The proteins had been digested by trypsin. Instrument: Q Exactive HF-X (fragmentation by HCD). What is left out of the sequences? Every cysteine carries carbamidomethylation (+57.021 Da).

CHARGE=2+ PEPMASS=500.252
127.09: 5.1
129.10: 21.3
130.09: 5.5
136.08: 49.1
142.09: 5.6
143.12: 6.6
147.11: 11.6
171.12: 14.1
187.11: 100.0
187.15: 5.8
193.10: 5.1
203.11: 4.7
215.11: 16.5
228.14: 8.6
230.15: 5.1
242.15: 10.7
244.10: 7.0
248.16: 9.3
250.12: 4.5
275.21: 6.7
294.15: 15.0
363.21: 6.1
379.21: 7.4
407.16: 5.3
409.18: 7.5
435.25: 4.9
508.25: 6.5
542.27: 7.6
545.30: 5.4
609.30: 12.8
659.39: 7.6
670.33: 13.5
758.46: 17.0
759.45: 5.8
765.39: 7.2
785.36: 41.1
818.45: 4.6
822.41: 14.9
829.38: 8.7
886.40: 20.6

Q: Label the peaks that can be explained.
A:
ion	m/z
y1	147.11
y2	294.15
y3	409.18
y4	508.25
y5	609.30
y7	829.38
y8	886.40
b2	171.12
b3	228.14
y1-H2O	129.10
y1-NH3	130.09
y2-CH4SO	230.15
y5-CH4SO	545.30
y7-CH4SO	765.39
y8-CH4SO	822.41
a2	143.12
imm. Y	136.08

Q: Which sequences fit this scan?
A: LGGYTVDM(+15.99)K, confident, 99%

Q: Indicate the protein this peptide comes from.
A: Flavocytochrome c (RAK27_07835, A0AAW9K2B2, Carnobacterium maltaromaticum), residues 289 to 297.